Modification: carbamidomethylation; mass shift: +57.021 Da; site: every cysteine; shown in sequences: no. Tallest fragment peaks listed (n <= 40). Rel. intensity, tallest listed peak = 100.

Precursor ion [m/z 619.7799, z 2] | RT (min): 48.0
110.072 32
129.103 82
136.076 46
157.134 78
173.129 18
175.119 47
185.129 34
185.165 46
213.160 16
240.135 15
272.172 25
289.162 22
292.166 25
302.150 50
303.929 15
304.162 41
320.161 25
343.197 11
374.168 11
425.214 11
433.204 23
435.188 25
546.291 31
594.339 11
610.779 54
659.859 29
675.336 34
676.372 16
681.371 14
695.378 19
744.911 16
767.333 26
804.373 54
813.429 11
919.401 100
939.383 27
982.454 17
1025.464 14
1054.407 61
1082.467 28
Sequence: (+27.99)-KYDEELEER (0.85)
Formula: C52H79N13O22
Precursor error: -0.8 ppm
Bonds covered: 8 of 8
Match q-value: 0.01
Protein match: Transgelin (Tagln, P37804)
Residues the ladder does not order: none
Fragment ions:
175.119: y(1)
304.162: y(2)
433.204: y(3)
546.291: y(4)
675.336: y(5)
804.373: y(6)
919.401: y(7)
1082.467: y(8)
320.161: b(2)
435.188: b(3)
302.150: b(2)-H2O
129.103: a(1)
292.166: a(2)
610.779: precursor-H2O^2
136.076: imm(Y)

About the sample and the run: The biological material was derived from Mus musculus. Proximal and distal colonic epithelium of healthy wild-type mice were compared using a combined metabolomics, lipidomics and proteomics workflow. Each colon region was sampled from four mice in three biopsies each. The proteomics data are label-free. Conditions of this sample: genotype: wild type; health: healthy. Enzyme: trypsin. Instrument: Q Exactive HF-X (fragmentation by HCD).